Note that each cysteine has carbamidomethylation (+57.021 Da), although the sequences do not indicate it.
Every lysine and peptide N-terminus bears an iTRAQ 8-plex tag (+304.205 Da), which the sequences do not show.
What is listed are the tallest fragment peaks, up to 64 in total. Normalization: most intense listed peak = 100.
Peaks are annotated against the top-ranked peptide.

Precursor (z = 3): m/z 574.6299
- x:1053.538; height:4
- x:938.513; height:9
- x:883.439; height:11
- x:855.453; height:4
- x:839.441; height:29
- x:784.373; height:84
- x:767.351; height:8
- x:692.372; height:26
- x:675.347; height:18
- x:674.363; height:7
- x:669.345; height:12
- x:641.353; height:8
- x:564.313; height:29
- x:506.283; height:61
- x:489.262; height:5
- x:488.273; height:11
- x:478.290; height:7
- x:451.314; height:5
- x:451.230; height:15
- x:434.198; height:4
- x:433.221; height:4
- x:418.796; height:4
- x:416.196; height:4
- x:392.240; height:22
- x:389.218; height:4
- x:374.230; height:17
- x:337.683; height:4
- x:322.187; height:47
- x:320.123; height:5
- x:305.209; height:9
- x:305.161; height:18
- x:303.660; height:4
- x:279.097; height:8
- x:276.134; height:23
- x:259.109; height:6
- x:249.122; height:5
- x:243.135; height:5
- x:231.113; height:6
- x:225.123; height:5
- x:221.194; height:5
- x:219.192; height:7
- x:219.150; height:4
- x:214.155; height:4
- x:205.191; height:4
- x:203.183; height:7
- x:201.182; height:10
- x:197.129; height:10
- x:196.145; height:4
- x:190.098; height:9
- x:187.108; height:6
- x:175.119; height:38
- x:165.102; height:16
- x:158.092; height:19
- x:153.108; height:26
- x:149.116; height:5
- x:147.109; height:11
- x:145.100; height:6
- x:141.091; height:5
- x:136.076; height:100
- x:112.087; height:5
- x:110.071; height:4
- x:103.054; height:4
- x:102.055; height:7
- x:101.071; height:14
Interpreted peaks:
* 175.119 = y1
* 322.187 = y2
* 451.230 = y3
* 564.313 = y4
* 692.372 = y5
* 839.441 = y6
* 938.513 = y7
* 1053.538 = y8
* 392.240 = b1
* 506.283 = b2
* 669.345 = b3
* 784.373 = b4
* 883.439 = b5
* 158.092 = y1-NH3
* 305.161 = y2-NH3
* 433.221 = y3-H2O
* 434.198 = y3-NH3
* 674.363 = y5-H2O
* 675.347 = y5-NH3
* 337.683 = y5-H2O++
* 488.273 = b2-H2O
* 489.262 = b2-NH3
* 767.351 = b4-NH3
* 478.290 = a2
* 641.353 = a3
* 855.453 = a5
* 225.123 = int. LE-H2O
* 243.135 = int. LE
* 276.134 = int. FQ
* 279.097 = int. YD
* 389.218 = int. FQL
* 101.071 = imm. Q
* 102.055 = imm. E
* 112.087 = imm. R-NH3
* 136.076 = imm. Y
Potential peptides:
#1 SNYDVFQLEFR - near certain, 99%
Formula: C72[13C]7H116N19[15N]O23; Mass error: -2.8 ppm; Bonds covered: 10 of 10; Neutral mass: 1720.868 Da; Order taken from the database: none

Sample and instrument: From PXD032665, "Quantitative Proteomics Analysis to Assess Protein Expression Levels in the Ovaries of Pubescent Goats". The sample comes from Capra hircus. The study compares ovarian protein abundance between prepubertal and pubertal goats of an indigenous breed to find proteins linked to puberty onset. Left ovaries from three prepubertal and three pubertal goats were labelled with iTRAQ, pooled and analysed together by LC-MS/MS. The sample: strain: Anhui white goat; material: ovary; itraq mix: prepubertal and pubertal ovaries. The digest was prepared with trypsin. The instrument was Q Exactive HF.